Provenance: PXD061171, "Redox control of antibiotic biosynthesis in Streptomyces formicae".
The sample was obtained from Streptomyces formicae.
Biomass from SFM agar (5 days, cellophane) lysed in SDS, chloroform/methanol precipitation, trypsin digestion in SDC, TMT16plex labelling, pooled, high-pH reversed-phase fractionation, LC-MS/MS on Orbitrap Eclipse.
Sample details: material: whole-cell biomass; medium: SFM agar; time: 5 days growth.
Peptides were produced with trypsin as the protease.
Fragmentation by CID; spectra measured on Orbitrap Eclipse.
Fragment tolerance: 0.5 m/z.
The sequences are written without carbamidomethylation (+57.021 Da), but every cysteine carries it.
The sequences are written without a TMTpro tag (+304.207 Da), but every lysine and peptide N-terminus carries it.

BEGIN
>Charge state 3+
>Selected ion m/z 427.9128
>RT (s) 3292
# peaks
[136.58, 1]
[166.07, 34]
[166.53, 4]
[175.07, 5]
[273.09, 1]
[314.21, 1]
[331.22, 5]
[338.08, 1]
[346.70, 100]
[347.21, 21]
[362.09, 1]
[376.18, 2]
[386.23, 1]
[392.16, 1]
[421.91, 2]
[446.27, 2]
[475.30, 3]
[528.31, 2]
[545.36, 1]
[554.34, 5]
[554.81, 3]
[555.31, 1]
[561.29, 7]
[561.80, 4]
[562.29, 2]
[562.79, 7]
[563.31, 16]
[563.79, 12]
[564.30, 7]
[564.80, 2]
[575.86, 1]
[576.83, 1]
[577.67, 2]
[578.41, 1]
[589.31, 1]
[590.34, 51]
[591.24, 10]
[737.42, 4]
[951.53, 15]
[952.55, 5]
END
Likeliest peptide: AVDFVDRR [firm]
Molecular formula: C50[13C]7H93N15[15N]2O16 | Monoisotopic mass: 1280.7162 Da | Matched intensity: 70% | Cleavages seen: 7 of 7 | Source protein: Pup--protein ligase (pafA, A0ABY3WNA6) | Neutral mass: 1280.717 Da | Stretches of unproven order: none
Assigned peaks: [(166.07, "y2++"), (175.07, "y1+"), (331.22, "y2+"), (346.70, "y5++"), (376.18, "b1+"), (446.27, "y3+"), (475.30, "b2+"), (528.31, "y4-NH3+"), (554.34, "b7++"), (590.34, "b3+"), (591.24, "b3+ iso1"), (737.42, "b4+"), (951.53, "b6+"), (952.55, "b6+ iso1")]